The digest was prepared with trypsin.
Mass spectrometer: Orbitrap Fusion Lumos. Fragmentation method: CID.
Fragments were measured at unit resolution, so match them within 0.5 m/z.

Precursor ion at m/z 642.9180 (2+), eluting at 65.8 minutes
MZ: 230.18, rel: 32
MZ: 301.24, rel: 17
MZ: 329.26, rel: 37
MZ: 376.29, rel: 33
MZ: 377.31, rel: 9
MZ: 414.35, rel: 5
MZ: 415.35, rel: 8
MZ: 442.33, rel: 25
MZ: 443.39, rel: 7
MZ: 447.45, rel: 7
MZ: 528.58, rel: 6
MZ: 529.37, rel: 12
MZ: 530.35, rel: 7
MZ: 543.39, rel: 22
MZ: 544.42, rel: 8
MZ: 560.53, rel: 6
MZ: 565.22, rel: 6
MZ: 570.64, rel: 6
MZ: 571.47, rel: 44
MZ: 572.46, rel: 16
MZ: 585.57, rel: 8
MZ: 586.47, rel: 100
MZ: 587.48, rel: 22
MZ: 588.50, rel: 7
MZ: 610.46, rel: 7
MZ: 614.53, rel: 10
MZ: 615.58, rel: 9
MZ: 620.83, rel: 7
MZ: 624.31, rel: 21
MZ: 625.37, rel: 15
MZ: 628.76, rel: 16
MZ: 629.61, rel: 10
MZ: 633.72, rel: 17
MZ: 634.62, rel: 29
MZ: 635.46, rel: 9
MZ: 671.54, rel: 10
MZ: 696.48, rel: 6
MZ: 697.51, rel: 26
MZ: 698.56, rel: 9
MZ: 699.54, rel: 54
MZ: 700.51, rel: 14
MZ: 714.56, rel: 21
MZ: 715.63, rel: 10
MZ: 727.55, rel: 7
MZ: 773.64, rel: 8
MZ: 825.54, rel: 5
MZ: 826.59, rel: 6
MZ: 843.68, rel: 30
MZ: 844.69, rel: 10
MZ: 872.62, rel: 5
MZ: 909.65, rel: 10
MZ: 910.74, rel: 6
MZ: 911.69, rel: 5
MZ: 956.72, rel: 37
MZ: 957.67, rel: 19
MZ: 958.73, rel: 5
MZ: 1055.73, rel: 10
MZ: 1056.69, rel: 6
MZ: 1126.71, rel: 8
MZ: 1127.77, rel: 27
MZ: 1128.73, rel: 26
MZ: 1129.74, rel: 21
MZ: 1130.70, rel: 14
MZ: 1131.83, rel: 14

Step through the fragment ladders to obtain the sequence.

The 2+ precursor at m/z 642.9180 corresponds to a neutral mass of 1283.821 Da.

y series, C-terminal residue first, counted from water plus a proton (19.018):
y1 376.29: +357.27 = K(+229.16)
y3 586.47: +210.18 = possibly L/I + P
y4 714.56: +128.09 = Q
y5 843.68: +129.12 = E
y6 956.72: +113.04 = L/I
Step from the final y ion to the whole peptide (MH+): 328.11 = V with the terminal +229.16

We read the b series from the N-terminus, starting from a proton (1.007):
b1 329.26: +328.25 = V with the terminal +229.16
b2 442.33: +113.07 = L/I
b3 571.47: +129.14 = E
b4 699.54: +128.07 = Q
b6 909.65: +210.11 = possibly L/I + P
From the end of the b ladder to the whole peptide (MH+, less water): 357.17 = K(+229.16)

Putting the steps together: (tmt)-VLEQ<210.11>K(tmt). This is not a full sequence. Leu and Ile weigh the same, so both are written L.

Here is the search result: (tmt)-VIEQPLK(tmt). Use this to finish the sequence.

210.11 Da is PL, whose residues add up to 210.137.
Its calculated mass is 1283.822 Da, and the precursor gives 1283.821.

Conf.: near certain, 99%
Fragment annotation: y1 376.29, y3 586.47, y4 714.56, y5 843.68, y6 956.72, b1 329.26, b2 442.33, b3 571.47, b4 699.54, b6 909.65, y4-H2O 696.48, y4-NH3 697.51, y5-H2O 825.54, y5-NH3 826.59, a1 301.24, a2 414.35, a3 543.39, a4 671.54, y1 iso1 377.31, b2 iso1 443.39, b3 iso1 572.46, y3 iso1 587.48, y4-NH3 iso1 698.56, b4 iso1 700.51, y4 iso1 715.63, y5 iso1 844.69, b6 iso1 910.74, y6 iso1 957.67